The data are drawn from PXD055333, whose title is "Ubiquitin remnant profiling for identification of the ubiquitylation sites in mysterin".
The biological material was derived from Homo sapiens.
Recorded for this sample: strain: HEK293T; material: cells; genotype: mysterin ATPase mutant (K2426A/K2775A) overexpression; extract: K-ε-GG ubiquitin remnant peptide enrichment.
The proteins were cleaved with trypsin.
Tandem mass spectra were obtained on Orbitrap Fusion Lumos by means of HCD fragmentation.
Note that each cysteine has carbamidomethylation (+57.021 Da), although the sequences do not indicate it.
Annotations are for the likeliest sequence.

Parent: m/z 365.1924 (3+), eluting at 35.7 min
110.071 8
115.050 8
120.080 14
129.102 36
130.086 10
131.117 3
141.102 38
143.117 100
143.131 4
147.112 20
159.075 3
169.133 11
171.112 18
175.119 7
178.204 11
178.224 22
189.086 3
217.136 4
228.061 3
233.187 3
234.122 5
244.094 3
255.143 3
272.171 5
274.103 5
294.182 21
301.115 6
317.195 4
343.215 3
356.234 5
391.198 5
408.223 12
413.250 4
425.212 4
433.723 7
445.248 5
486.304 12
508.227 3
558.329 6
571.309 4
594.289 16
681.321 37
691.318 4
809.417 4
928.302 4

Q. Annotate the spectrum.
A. y1 147.112 | y2 294.182 | y3 408.223 | y5 594.289 | y6 681.321 | b2 171.112 | b3 413.250 | y1-H2O 129.102 | y1-NH3 130.086 | y3-NH3 391.198 | a2 143.117 | internal EN 244.094 | internal SGE 274.103 | internal GEN 301.115 | imm(F) 120.080

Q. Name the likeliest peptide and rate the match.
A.
* GLK(+114.04)SGENFK 99%

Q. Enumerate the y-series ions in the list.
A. y1, y2, y3, y5 and y6.

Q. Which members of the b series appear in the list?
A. b2 and b3.

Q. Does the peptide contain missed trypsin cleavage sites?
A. Missed cleavages: none.

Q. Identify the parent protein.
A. Electron transfer flavoprotein subunit alpha, mitochondrial (ETFA, P13804), residues 224 to 232.